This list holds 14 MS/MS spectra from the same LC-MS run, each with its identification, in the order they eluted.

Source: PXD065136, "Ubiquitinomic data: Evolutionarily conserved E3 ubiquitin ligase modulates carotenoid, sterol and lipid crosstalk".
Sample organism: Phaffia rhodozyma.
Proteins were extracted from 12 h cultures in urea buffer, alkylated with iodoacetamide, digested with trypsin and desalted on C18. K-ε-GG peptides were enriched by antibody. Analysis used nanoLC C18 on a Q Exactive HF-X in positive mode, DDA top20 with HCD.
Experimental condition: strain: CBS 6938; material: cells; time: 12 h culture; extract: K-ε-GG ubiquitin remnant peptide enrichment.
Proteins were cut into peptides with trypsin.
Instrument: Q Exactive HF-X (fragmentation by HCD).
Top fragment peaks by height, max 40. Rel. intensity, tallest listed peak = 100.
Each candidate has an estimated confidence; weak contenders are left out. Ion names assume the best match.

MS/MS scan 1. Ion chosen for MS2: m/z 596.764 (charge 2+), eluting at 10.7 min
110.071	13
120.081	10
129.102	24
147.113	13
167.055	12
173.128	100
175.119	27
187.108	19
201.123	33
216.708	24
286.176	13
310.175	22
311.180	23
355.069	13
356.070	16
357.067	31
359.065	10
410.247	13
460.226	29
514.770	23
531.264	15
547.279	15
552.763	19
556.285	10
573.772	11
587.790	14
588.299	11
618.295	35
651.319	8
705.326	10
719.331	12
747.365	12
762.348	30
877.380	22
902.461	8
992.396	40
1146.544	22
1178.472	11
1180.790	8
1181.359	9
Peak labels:
a2	173.13
y11	992.40
y7	618.30
b2	201.12
y9	762.35
y5	460.23
y1	175.12
y10	877.38
y6	531.26
y8	705.33
Peptide candidates:
  SLDDGSSAGGGNR: near certain, 99%
Modifications: none
Protein's organism: Phaffia rhodozyma
Observed mass: 1191.513 Da

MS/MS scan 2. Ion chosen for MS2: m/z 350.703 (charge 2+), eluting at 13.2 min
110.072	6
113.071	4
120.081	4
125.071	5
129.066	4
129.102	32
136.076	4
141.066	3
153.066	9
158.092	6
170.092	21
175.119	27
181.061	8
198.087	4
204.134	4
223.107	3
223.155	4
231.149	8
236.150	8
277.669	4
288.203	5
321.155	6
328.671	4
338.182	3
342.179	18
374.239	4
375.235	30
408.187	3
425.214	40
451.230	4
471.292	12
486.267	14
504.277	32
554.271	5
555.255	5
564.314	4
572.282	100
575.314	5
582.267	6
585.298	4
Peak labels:
y1-18	129.10
y5	471.29
y5^2	236.15
y4	374.24
b2	129.07
y6-18^2	277.67
y2	204.13
Peptide candidates:
  GATPGLGK: very likely, 90%
Modifications: none
Protein's organism: Phaffia rhodozyma
Observed mass: 699.391 Da

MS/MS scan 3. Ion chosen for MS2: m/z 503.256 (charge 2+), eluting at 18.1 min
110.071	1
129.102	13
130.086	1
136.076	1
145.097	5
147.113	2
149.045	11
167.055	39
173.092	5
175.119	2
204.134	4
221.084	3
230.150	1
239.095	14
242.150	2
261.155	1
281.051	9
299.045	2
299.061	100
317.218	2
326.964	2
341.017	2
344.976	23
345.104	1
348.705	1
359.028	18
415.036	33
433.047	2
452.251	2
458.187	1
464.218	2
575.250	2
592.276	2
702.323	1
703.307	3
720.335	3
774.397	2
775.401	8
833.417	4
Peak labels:
y1-18	129.10
b2	173.09
a2	145.10
y7	833.42
y6-17	703.31
y6	720.34
y5	592.28
y4	464.22
y1	147.11
y5-17	575.25
y6-18	702.32
y1-17	130.09
Peptide candidates:
  TAIQQGMEK: very likely, 90%
Modifications: none
Protein's organism: Phaffia rhodozyma
Observed mass: 1004.497 Da

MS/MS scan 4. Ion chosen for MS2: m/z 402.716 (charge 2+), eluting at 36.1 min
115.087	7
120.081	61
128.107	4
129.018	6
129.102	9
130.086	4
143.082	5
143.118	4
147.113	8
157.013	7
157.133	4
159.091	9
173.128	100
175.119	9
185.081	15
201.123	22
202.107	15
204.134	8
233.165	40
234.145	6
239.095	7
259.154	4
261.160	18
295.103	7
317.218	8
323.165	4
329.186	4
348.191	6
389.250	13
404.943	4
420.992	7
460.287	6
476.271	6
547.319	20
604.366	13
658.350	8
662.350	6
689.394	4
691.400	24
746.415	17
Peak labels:
immonium W	159.09
y1-18	129.10
y1	147.11
a2	115.09
y5	662.35
y4	476.27
y2	234.15
b2	143.08
y1-17	130.09
y5-17^2	323.17
Peptide candidates:
  AAWLESK: very likely, 90%
Modifications: none
Protein's organism: Phaffia rhodozyma
Observed mass: 803.417 Da

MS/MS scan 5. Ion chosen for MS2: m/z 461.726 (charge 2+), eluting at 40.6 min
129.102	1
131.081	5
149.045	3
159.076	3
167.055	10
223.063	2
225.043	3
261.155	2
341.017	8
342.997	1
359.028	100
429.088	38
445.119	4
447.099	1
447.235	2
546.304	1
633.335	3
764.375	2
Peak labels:
a2	131.08
y5	633.34
b2	159.08
y6	764.38
y3	447.24
y2	261.16
y1-18	129.10
y4	546.30
Peptide candidates:
  SAMSVWNK: very likely, 90%
Modifications: none
Protein's organism: Phaffia rhodozyma
Observed mass: 921.437 Da

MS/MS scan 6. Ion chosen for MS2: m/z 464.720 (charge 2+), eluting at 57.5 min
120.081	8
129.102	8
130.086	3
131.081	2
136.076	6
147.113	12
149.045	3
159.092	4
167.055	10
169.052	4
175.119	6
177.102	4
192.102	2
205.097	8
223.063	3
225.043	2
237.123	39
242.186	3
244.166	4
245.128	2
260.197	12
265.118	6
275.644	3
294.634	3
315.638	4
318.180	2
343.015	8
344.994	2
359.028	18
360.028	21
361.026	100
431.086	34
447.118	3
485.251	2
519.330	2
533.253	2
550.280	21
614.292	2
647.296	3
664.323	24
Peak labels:
a2	237.12
y5	664.32
y4	550.28
immonium F	120.08
y1	175.12
immonium Y	136.08
b2	265.12
y5-17	647.30
y4^2	275.64
y4-17	533.25
Peptide candidates:
  TYNPFMR: very likely, 95%
Modifications: none
Protein's organism: Phaffia rhodozyma
Observed mass: 927.425 Da

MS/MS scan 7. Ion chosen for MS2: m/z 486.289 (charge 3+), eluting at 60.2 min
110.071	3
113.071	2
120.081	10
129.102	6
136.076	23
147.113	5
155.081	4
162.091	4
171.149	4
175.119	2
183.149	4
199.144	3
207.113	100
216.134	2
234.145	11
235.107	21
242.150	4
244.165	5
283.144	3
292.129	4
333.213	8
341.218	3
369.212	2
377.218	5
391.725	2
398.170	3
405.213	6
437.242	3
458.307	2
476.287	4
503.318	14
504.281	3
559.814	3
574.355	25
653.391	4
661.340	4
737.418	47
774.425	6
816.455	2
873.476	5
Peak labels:
y1-18	129.10
y2	244.17
y1	147.11
immonium H	110.07
y10^2	559.81
Peptide candidates:
  KPLPDAVHILEPK: very likely, 90%
Modifications: none
Protein's organism: Phaffia rhodozyma
Observed mass: 1455.845 Da
Likely interfering peptide: SFYAGLVSK, charge 2, m/z 486.26; its peaks: y2 234.15, b2 235.11, y3 333.21, b3 398.17, y5 503.32, y6 574.36, y7 737.42

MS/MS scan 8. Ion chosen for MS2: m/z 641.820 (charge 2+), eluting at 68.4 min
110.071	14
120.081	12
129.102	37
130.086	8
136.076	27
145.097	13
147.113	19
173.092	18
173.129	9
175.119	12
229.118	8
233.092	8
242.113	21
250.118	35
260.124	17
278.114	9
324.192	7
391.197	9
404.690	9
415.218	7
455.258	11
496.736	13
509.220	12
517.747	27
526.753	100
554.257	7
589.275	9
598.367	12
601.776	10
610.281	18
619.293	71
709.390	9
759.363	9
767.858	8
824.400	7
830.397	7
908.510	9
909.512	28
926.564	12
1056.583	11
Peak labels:
y1-18	129.10
y1	147.11
immonium H	110.07
y4	509.22
y6	759.36
y1-17	130.09
b3	324.19
y7	830.40
Peptide candidates:
  [-17.0265]-QLVEAHIAC[+57.0215]MK: very likely, 90%
Modifications: cyclisation to pyroglutamate on the N-terminus and carbamidomethylation on C9
Protein's organism: Phaffia rhodozyma
Observed mass: 1281.625 Da

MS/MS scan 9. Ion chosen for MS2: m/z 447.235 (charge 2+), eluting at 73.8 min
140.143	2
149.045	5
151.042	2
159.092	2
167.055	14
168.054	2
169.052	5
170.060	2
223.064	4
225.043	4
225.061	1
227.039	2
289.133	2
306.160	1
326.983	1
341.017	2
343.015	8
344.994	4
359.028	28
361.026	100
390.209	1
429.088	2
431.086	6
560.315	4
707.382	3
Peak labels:
y6	560.32
y7	707.38
immonium W	159.09
a2	306.16
y4	390.21
Peptide candidates:
  WFGLGASR: very likely, 90%
Modifications: none
Protein's organism: Phaffia rhodozyma
Observed mass: 892.455 Da

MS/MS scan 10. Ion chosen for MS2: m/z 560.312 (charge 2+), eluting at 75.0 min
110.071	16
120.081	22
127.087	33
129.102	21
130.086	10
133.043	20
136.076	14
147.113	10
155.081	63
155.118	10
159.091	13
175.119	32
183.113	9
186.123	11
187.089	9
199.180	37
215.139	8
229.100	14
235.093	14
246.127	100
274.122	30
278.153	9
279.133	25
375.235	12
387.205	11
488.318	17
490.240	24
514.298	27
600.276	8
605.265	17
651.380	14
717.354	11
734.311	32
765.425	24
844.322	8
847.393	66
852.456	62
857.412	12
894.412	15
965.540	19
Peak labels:
b2	155.08
y7	852.46
a2	127.09
y1	175.12
y6	765.43
y8	965.54
y4	488.32
immonium Y	136.08
y5	651.38
y3	375.24
Peptide candidates:
  GPLSNYILSR: near certain, 99%
Modifications: none
Protein's organism: Phaffia rhodozyma
Observed mass: 1118.609 Da
Likely interfering peptide: C[+57.0215]LLEDWER, charge 2, m/z 560.76; its peaks: b2 274.12, b3 387.21, y3 490.24, y4 605.27, y5 734.31, y6 847.39

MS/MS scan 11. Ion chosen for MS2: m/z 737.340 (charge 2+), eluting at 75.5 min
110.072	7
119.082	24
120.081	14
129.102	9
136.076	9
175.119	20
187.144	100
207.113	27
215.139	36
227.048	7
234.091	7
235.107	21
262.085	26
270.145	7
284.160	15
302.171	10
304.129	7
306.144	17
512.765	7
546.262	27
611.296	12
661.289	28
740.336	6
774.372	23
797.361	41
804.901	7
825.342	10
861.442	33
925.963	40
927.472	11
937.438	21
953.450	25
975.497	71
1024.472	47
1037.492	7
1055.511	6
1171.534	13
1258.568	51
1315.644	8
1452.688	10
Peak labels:
a2	207.11
b2	235.11
b3	306.14
immonium F	120.08
y8	825.34
y1-18	129.10
y10	1037.49
Peptide candidates:
  SFAMVLC[+57.0215]ATSSDGK: very likely, 90%
Modifications: carbamidomethylation on C7
Protein's organism: Phaffia rhodozyma
Observed mass: 1472.665 Da
Likely interfering peptide: TISFSYIDAQGDR, charge 2, m/z 736.86; its peaks: y1 175.12, b2 215.14, b3 302.17, y5 546.26, y6 661.29, y7 774.37, y8 937.44, y9 1024.47, y10 1171.53, y11 1258.57

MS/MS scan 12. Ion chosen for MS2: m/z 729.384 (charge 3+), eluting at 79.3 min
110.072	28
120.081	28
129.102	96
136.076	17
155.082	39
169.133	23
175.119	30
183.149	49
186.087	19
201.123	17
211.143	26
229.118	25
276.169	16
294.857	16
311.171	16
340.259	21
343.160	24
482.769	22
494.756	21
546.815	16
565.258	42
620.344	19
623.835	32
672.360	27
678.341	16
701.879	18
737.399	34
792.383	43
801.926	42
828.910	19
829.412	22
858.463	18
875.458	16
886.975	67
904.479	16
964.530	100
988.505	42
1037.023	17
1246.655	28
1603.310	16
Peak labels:
y9	964.53
y16^2	886.98
y14^2	801.93
y13^2	737.40
y1	175.12
immonium H	110.07
immonium F	120.08
b2	229.12
b3	343.16
y9^2	482.77
internal NA	186.09
y11^2	620.34
y12^2	701.88
y15^2	858.46
immonium Y	136.08
y19^2	1037.02
a2	201.12
internal FK	276.17
y10^2	546.82
Peptide candidates:
  LDNAGLEAYFKPHGNVVSVR: near certain, 99%
Modifications: none
Protein's organism: Phaffia rhodozyma
Observed mass: 2185.130 Da

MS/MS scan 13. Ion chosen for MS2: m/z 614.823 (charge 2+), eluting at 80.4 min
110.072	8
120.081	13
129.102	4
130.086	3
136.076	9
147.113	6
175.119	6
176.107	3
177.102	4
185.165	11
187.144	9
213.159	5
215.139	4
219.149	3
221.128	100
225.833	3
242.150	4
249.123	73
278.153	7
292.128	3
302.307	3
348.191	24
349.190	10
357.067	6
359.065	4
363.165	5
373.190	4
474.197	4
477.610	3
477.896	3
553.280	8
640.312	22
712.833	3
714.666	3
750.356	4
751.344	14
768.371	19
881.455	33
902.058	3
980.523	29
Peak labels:
a2	221.13
b2	249.12
y8	881.46
y9	980.52
b3	348.19
y6	640.31
y7	768.37
y7-17	751.34
immonium F	120.08
internal VI-28	185.17
y3	349.19
y5	553.28
y2	278.15
y1	147.11
internal VI	213.16
internal SGFA	363.17
y1-18	129.10
y7-18	750.36
internal IQ	242.15
internal SGF	292.13
y1-17	130.09
Peptide candidates:
  TFVIQSGFAMK: near certain, 99%
Modifications: none
Protein's organism: Phaffia rhodozyma
Observed mass: 1227.631 Da

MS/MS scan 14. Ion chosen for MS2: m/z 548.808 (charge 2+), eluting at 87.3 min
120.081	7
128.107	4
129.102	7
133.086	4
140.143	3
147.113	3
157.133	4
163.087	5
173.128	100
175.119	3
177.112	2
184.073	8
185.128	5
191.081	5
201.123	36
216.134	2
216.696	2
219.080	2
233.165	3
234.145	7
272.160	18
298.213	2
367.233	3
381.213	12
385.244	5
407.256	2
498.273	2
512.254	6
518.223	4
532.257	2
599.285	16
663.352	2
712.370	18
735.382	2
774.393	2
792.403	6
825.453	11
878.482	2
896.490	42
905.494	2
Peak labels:
a2	173.13
y8	896.49
b2	201.12
b3	272.16
y6	712.37
y5	599.29
y3	381.21
y7	825.45
y2	234.15
immonium F	120.08
y1-18	129.10
y4	512.25
internal AL	185.13
b4	385.24
internal AL-28	157.13
b4-18	367.23
y1	147.11
y8-18	878.48
internal ALL	298.21
internal SM	219.08
y2-18	216.13
Peptide candidates:
  TVALLSMFSK: near certain, 99%
Modifications: none
Protein's organism: Phaffia rhodozyma
Observed mass: 1095.601 Da